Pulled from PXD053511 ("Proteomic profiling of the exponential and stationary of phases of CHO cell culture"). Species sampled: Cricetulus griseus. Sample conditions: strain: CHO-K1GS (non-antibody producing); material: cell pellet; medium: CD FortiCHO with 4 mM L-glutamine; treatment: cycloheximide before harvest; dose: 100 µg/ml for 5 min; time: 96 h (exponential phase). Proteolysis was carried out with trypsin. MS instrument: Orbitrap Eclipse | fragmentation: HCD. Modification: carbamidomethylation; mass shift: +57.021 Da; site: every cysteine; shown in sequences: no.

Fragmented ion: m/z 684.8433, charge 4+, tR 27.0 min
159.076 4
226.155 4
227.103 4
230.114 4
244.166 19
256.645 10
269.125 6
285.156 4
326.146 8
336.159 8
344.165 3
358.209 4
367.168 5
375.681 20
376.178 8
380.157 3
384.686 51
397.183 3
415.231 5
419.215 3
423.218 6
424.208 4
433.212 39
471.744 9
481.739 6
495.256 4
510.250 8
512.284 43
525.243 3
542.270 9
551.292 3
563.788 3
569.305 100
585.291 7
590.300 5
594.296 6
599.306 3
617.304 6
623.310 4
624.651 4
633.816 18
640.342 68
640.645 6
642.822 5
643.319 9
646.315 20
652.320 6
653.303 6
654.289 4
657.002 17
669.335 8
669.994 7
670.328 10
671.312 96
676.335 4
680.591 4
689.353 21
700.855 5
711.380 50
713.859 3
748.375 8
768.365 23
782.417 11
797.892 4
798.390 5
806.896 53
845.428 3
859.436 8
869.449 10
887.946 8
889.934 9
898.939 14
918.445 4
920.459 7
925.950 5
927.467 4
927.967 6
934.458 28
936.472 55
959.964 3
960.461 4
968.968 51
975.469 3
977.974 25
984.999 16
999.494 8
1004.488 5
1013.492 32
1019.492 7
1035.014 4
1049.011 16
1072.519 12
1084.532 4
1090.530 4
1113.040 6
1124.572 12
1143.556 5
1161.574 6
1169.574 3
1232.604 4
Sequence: QRQEEPPPGPQRPDPSASAAAGPGNPK
Reliability: confident
Chemical formula: C115H182N38O40
Calculated monoisotopic mass: 2735.3376 Da
Precursor error: +2.4 ppm
Intensity explained: 83%
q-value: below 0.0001
Measured neutral mass: 2735.344 Da
Labelled peaks:
y(6): 569.305
b(5): 671.312
y(7): 640.342
y(20)(2+): 936.472
b(14)(2+): 806.896
b(18)-H2O(2+): 968.968
b(6)(2+): 384.686
y(8): 711.380
y(5): 512.284
b(7)(2+): 433.212
b(19)(2+): 1013.492
b(17)(2+): 934.458
b(18)(2+): 977.974
b(6): 768.365
y(22)(3+): 689.353
b(6)-H2O(2+): 375.681
y(2): 244.166
y(21)(3+): 657.002
y(21)(2+): 984.999
b(20)(2+): 1049.011
b(16)(2+): 898.939
y(13): 1124.572
y(9): 782.417
y(5)(2+): 256.645
y(10): 869.449
a(5): 643.319
b(4): 542.270
b(16)-H2O(2+): 889.934
y(19)(2+): 887.946
y(18)(2+): 859.436
GPGN internal: 326.146
b(5)(2+): 336.159
b(9)(2+): 510.250
b(9): 1019.492
b(18)(3+): 652.320
b(5)-H2O: 653.303
b(8)(2+): 481.739
PQRPD internal: 594.296
y(20)-NH3(2+): 927.967
PGN internal: 269.125
b(23)(2+): 1161.574
b(22)(2+): 1113.040
b(12)(2+): 700.855
b(14)-NH3(2+): 798.390
b(17)-NH3(2+): 925.950
b(19)-H2O(2+): 1004.488
y(4): 415.231
ASA internal: 230.114
y(6)(2+): 285.156
y(20)-H2O(2+): 927.467
b(7)-H2O(2+): 424.208
b(17)(3+): 623.310
EP internal: 227.103
y(2)-H2O: 226.155
y(20)(3+): 624.651
b(5)-NH3: 654.289
SA internal: 159.076
b(14)-H2O(2+): 797.892
b(21)(2+): 1084.532
precursor-NH3(4+): 680.591
y(3): 358.209
y(5)-NH3: 495.256
b(4)-NH3: 525.243